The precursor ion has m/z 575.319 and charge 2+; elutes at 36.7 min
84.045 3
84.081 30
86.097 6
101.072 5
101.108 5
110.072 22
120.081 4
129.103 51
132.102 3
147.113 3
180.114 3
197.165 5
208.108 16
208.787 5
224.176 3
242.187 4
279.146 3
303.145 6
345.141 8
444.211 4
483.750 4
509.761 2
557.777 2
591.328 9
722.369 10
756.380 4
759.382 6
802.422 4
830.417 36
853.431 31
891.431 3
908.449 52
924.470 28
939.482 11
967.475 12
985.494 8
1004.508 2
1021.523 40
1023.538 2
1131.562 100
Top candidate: KIWMGKMQK
Est. probability: 99%
Elemental formula: C52H88N14O11S2; Monoisotopic mass: 1148.6198 Da; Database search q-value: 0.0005; From protein: Serpin H1 (SERPINH1, P50454); Neutral mass: 1148.623 Da; Residues the ladder does not order: G5-Q8
Labelled peaks: 84.05 -> immonium Q-NH3; 84.08 -> immonium K-NH3; 86.10 -> immonium L/I; 101.07 -> immonium Q; 101.11 -> a1; 129.10 -> y1-H2O; 147.11 -> y1; 224.18 -> b2-H2O; 242.19 -> b2; 591.33 -> y5; 722.37 -> y6; 908.45 -> y7; 1004.51 -> y8-NH3; 1021.52 -> y8

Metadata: The origin of the sample is Homo sapiens. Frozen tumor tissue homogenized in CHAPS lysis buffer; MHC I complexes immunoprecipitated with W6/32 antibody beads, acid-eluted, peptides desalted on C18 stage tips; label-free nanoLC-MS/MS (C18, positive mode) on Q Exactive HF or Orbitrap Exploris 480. Sample conditions: material: lung tumor tissue; clinical group: non-small cell lung carcinoma; extract: MHC class I immunoprecipitation (W6/32), eluted peptides. Enzyme: none (no digestion step).